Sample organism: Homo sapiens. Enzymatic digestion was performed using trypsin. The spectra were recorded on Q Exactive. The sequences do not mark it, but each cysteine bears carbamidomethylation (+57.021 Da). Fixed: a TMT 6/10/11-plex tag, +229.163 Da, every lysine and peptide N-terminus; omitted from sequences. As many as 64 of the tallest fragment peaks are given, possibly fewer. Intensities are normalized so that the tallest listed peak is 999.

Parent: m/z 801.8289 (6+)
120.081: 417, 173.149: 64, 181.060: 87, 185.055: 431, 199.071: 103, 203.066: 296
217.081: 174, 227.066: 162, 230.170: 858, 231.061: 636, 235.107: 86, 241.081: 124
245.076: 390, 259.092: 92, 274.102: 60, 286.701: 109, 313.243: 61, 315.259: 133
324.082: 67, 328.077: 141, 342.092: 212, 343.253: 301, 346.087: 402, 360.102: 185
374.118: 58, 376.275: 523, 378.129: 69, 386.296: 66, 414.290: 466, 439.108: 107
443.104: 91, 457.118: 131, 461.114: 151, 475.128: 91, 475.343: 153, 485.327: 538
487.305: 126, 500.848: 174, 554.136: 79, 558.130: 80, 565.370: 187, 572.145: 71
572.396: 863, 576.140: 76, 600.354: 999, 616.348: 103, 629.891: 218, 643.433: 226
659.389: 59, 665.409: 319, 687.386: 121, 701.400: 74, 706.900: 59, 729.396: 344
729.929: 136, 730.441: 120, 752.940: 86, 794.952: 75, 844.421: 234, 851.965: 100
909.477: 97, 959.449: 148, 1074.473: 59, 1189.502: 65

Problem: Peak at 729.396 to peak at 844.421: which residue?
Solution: The gap comes to 115.025. The residue that fits is aspartate (D), residue mass 115.027.

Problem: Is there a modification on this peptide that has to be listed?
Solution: No, none to report.

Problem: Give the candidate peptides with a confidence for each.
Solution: LAADEDDDDDDEEDDDEDDDDDDFDDEEAEEKAPVK
Confidence in the match: 99%
Could also be: nothing close

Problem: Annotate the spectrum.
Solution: Imm-F = 120.081, int DD-CO = 203.066, int DE-CO = 217.081, int DE-H2O = 227.066, cleaved tag = 230.170, int DD = 231.061, int EE-H2O = 241.081, int DE = 245.076, int EE = 259.092, y3^2+ = 286.701, a1 = 315.259, int DED-H2O = 342.092, b1 = 343.253, int DDD = 346.087, int DED = 360.102, int DEE = 374.118, y1 = 376.275, int DDF = 378.129, a2 = 386.296, b2 = 414.290, int DDDD = 461.114, int DEDD = 475.128, y2 = 475.343, b3 = 485.327, int EK = 487.305, y5^2+ = 500.848, y6^2+ = 565.370, y3 = 572.396, b4 = 600.354, int EEK = 616.348, y7^2+ = 629.891, y4 = 643.433, y8^2+ = 665.409, int AEEK = 687.386, a5 = 701.400, b5 = 729.396, y9^2+ = 729.929, b6 = 844.421, y11^2+ = 851.965, y12^2+ = 909.477, b7 = 959.449, b8 = 1074.473, b9 = 1189.502

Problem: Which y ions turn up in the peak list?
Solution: y1, y2, y3, y4, y5, y6, y7, y8, y9, y11 and y12.

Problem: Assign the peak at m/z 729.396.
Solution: m/z 729.396, ion b5, the first 5 residues (LAADE), charge 1+.